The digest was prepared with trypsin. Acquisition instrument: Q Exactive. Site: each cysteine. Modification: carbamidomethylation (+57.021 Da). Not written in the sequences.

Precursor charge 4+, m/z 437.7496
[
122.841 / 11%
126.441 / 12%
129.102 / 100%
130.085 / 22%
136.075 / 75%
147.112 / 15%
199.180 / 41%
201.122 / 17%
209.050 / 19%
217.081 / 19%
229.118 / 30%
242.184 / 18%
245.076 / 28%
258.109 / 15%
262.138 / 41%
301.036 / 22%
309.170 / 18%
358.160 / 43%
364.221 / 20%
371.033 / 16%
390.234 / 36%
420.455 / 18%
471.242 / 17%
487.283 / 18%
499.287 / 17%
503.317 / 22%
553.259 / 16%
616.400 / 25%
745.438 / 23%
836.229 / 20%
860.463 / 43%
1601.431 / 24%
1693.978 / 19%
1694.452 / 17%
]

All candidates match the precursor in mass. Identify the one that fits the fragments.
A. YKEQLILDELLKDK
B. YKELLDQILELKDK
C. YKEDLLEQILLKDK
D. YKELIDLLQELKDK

Option: A; peptide: YKEQLILDELLKDK. How many b and y ions match? 8 for A, 5 for B, 5 for C and 4 for D.

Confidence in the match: 0.99
Ions assigned: 129.10 y1-H2O; 130.09 y1-NH3; 136.08 imm Y; 147.11 y1; 262.14 y2; 358.16 int. LDE; 364.22 y6-H2O++; 390.23 y3; 471.24 int. ILDE; 487.28 y8++; 499.29 int. KEQL; 503.32 y4; 616.40 y5; 745.44 y6; 860.46 y7